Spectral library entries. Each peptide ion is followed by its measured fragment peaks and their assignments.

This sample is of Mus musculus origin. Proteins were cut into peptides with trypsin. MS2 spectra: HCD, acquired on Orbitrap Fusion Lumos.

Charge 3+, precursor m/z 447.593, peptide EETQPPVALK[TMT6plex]
157.13 : 6%
167.08 : 3%
167.12 : 3% internal PP-CO
169.13 : 16% internal PV-CO
195.08 : 6%
195.11 : 4% internal PP
197.13 : 6% internal PV
212.10 : 7% internal TQ-H2O
213.09 : 6%
223.07 : 3%
227.10 : 5%
230.11 : 18% internal TQ
230.17 : 20% cleaved tag
231.10 : 9% a2
241.08 : 11% b2-H2O
259.09 : 10% b2
266.19 : 8%
268.17 : 5% internal PVA
294.18 : 14% internal PPV
324.12 : 11%
331.25 : 3%
341.15 : 15% internal ETQ-H2O
342.13 : 14% b3-H2O
356.15 : 5%
359.16 : 7% internal ETQ
365.22 : 11% internal PPVA
376.28 : 100% y1
377.17 : 3%
378.76 : 3% y5^2
427.29 : 5% y6^2
452.18 : 16%
470.19 : 15% b4-H2O
488.20 : 16% b4
489.36 : 56% y2
560.40 : 88% y3
567.24 : 6% b5-H2O
585.25 : 7% b5
659.46 : 18% y4
682.30 : 3% b6
756.52 : 12% y5
Reliability: confident, 99%